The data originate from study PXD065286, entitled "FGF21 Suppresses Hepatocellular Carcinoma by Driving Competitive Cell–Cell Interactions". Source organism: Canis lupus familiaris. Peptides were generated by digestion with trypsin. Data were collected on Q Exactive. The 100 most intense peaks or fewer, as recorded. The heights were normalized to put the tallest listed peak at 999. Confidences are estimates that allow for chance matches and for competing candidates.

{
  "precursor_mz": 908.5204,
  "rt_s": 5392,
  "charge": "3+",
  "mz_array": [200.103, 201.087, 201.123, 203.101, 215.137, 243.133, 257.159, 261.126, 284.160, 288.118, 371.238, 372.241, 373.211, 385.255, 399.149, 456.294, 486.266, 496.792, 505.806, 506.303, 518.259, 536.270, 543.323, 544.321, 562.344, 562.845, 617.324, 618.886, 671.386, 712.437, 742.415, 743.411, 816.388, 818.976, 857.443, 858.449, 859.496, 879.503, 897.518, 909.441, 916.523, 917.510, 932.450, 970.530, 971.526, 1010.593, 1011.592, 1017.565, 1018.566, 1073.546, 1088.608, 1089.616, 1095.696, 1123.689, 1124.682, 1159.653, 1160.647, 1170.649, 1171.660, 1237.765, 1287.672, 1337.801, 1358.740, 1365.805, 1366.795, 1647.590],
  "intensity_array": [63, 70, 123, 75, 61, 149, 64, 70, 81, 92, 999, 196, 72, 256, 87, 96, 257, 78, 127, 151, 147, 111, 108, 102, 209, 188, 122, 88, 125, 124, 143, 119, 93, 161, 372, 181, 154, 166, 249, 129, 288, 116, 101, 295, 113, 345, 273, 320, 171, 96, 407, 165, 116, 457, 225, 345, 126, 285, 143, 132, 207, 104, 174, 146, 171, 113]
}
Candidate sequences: {"GLLRPSTATLLLEAQAATGFLIDPVR": 0.99}
Modified residues: none; Bond coverage: 13 of 25; Protein's organism: Canis lupus; Stretches of unproven order: G1-T9, A14-Q15, P24-R26
Ions assigned: int(AQ) = 200.103, int(EA) = 201.087, int(TL) = 215.137, int(LE) = 243.133, y2-NH3 = 257.159, y3 = 371.238, y3 13C = 372.241, y4 = 486.266, b10-H2O++ = 496.792, b10++ = 505.806, b10++ 13C = 506.303, b11++ = 562.344, b11++ 13C = 562.845, b12++ = 618.886, y6 = 712.437, y7 = 859.496, b9-H2O = 879.503, b9 = 897.518, y8 = 916.523, b10 = 1010.593, b10 13C = 1011.592, y9 = 1017.565, y9 13C = 1018.566, y10 = 1088.608, y10 13C = 1089.616, b11 = 1123.689, y11 = 1159.653, y11 13C = 1160.647, y13 = 1358.740, b13 = 1365.805